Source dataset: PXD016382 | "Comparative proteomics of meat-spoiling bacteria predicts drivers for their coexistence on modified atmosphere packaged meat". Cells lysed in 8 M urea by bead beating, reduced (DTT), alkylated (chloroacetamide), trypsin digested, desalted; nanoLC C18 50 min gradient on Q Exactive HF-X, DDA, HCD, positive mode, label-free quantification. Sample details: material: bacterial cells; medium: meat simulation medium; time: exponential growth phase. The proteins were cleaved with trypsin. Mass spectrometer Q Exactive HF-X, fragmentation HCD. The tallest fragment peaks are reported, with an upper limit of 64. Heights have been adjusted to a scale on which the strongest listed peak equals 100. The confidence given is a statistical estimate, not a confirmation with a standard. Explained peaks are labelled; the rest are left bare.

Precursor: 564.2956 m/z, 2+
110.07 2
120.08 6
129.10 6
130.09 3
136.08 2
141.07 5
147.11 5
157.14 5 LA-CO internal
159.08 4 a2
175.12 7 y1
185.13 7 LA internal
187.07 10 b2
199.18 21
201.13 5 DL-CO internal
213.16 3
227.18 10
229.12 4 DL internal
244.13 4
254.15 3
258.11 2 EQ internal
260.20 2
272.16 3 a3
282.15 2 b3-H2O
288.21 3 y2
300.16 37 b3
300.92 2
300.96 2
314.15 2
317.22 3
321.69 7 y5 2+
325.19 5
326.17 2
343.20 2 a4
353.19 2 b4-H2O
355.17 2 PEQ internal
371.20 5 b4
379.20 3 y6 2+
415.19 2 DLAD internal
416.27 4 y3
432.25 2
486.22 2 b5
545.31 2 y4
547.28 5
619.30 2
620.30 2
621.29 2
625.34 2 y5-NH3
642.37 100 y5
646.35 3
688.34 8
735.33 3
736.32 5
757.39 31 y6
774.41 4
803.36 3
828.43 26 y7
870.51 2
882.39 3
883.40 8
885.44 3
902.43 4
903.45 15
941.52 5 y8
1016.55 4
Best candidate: ADLADPEQIR (99%)
Modifications: none
Chemical formula: C47H78N14O18
Monoisotopic mass: 1126.5619 Da
Error: +13.1 ppm
Backbone bonds with an ion: 8 of 9
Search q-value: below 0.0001
Neutral mass: 1126.577 Da